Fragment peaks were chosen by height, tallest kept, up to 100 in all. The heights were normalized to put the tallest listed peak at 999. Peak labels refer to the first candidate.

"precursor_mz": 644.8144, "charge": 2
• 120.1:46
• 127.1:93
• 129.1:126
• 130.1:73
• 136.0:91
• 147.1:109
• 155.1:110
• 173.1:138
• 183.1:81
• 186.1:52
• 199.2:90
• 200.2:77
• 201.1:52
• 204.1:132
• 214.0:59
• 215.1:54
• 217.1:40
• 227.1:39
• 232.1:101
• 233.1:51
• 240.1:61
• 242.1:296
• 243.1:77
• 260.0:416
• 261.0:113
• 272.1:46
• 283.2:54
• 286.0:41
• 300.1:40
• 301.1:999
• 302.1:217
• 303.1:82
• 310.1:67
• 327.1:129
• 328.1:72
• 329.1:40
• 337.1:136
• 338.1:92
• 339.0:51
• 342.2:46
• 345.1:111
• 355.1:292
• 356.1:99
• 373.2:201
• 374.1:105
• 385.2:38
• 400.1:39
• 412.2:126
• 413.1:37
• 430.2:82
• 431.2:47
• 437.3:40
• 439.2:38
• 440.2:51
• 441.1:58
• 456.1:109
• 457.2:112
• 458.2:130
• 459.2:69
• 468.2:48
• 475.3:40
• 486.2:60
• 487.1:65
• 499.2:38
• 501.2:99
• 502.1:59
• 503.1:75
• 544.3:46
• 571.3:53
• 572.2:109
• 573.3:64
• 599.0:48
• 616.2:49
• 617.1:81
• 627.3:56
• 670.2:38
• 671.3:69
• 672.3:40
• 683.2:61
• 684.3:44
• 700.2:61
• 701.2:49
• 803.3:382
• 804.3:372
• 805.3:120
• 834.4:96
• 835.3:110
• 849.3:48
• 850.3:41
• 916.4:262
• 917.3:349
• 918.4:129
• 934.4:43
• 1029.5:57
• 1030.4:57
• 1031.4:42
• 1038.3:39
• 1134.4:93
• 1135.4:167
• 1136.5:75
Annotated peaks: 301.1 y3; 260.0 b3; 803.3 y8; 242.1 b3-H2O; 355.1 b4-H2O; 916.4 y9; 373.2 b4; 173.1 b2; 204.1 y2; 458.2 a5; 412.2 y4-H2O; 129.1 y1-H2O; 345.1 a4; 155.1 b2-H2O; 572.2 y6; 147.1 y1; 232.1 a3; 501.2 y5; 356.1 b4-H2O iso1; 430.2 y4; 486.2 b5; 1029.5 y10; 283.2 y3-H2O; 571.3 b6-H2O; 186.1 y2-H2O; 468.2 b5-H2O
Likeliest peptide: DGSLICQAAEPGK [firm]
Modified residues: none
Formula: C53H89N15O20S
Calculated monoisotopic mass: 1287.6129 Da
Cleavages seen: 10 of 12
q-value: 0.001
Protein match: Myomesin-2 (MYOM2, P54296)
Protein positions: 190-202
Organism: Homo sapiens
Observed mass: 1287.614 Da
Residues the ladder does not order: D1-G2, C6-Q7

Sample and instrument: Source species: Homo sapiens. For digestion, trypsin was used. The instrument was Orbitrap Fusion Lumos, and the fragmentation method was HCD. Fragment m/z values are accurate only to about 0.5.